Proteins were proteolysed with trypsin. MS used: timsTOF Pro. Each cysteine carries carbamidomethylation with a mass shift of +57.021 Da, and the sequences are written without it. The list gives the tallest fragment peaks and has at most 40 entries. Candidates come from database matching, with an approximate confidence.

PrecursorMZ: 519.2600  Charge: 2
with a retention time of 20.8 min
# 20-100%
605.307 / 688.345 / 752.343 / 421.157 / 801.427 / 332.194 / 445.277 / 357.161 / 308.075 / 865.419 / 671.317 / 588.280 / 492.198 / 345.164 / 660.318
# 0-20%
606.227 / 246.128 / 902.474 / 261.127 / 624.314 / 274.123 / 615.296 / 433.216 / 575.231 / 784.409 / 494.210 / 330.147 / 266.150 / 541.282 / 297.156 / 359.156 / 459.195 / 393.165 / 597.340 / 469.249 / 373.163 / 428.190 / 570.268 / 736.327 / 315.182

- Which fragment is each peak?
  332.194 → y3
421.157 → internal-LM(+15.99)C
433.216 → b4
445.277 → y4
492.198 → internal-M(+15.99)CLA
575.231 → b5-H2O
588.280 → y5-NH3
605.307 → y5
688.345 → y6-CH4SO
752.343 → y6
801.427 → y7-CH4SO
865.419 → y7
902.474 → y8-CH4SO

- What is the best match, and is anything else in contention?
  ATLM(+15.99)CLANK [near certain]

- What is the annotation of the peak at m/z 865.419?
  The annotation at m/z 865.419 is y7, which stands for the last 7 residues (LMCLANK), charge 1+.

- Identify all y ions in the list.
  y3, y4, y5, y6 and y7.

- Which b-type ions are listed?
  b4.